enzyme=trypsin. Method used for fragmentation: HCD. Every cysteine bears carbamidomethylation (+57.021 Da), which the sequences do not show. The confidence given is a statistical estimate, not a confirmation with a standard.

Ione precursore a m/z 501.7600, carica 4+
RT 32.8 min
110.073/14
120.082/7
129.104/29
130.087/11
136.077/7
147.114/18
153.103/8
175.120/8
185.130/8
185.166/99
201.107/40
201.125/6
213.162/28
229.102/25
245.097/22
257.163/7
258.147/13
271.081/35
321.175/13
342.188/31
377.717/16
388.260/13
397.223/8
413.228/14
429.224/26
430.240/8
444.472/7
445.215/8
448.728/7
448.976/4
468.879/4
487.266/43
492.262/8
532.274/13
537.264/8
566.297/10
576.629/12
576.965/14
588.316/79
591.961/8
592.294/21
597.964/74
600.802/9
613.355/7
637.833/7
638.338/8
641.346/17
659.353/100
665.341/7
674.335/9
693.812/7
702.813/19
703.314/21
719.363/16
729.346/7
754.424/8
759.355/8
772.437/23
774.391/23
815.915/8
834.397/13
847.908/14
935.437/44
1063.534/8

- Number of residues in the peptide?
  Residues: 17.

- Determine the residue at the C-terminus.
  Lysine, written K.

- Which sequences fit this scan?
  1) LVPM[+15.9949]TVFHKTDSEDLQK (prob. 90%)

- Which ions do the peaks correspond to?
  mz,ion
147.114,y1
388.260,y3
719.363,y6
834.397,y7
935.437,y8
1063.534,y9
532.274,y9^2
600.802,y10^2
674.335,y11^2
774.391,y13^2
847.908,y14^2
597.964,y15^3
213.162,b2
429.224,b11^3
129.104,y1-H2O
130.087,y1-NH3
257.163,y2-H2O
258.147,y2-NH3
592.294,y10-NH3^2
665.341,y11-H2O^2
815.915,y14-CH4SO^2
185.166,a2
445.215,internal VPM[+15.9949]T
729.346,internal PM[+15.9949]TVFH
110.073,H immonium
120.082,F immonium

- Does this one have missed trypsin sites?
  The peptide has 1, after K9.

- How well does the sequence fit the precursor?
  A theoretical m/z of 501.7581 puts the error at +3.7 ppm.

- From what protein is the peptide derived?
  Prolyl endopeptidase-like (PREPL, Q4J6C6), residues 455 to 471.